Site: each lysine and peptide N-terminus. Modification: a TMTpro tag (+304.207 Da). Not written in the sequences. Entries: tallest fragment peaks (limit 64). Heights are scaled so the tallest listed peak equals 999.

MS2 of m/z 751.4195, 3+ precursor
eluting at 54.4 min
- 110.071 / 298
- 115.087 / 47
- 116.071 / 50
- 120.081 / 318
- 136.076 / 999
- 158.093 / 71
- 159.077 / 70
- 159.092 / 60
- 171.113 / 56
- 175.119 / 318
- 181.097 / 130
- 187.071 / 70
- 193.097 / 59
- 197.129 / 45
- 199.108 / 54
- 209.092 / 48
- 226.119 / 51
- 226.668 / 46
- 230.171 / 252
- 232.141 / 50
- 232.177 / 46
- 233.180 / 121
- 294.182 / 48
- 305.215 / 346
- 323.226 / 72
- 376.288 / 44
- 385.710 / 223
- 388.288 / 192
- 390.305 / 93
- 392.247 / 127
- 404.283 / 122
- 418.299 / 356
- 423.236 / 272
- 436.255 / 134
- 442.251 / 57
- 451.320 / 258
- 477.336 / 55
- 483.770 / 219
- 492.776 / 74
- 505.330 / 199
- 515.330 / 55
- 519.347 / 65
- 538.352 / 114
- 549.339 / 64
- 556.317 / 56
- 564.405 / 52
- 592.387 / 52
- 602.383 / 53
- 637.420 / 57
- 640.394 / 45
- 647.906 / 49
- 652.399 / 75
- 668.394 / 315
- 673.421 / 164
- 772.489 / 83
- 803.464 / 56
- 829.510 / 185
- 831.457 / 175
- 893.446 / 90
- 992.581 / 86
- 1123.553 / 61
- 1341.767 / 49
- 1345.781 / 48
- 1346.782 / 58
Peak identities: {"imm H": 110.071, "intact tag": 305.215, "b5++": 385.710, "b6++": 442.251, "y1": 451.320, "b7-H2O++": 483.770, "b7++": 492.776, "y2": 538.352, "b3": 556.317, "y3": 637.420}
First choice: GGHVDLTMLGAMQVSK
Confidence in the match: strong
Mods: only the fixed ones
Molecular formula: C85[13C]14H168N22[15N]4O28S2
Explained intensity: 21%
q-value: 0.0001
From protein: Succinyl-CoA:3-ketoacid coenzyme A transferase 1, mitochondrial (OXCT1, P55809)
Measured neutral mass: 2251.237 Da

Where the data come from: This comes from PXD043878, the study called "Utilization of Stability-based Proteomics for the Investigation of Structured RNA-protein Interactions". The sample was taken from Homo sapiens. LNCaP nuclear lysates treated with RNA ligands; SPROX, TPP or triple helix pulldown; iFASP digestion, TMT 16-plex labelling, offline C18 cleanup; LC-MS/MS on Orbitrap Exploris 480. Conditions of this sample: strain: LNCaP; material: nuclear lysate. Protein digestion was performed with trypsin. Fragment spectra were generated by HCD and measured on Orbitrap Exploris 480.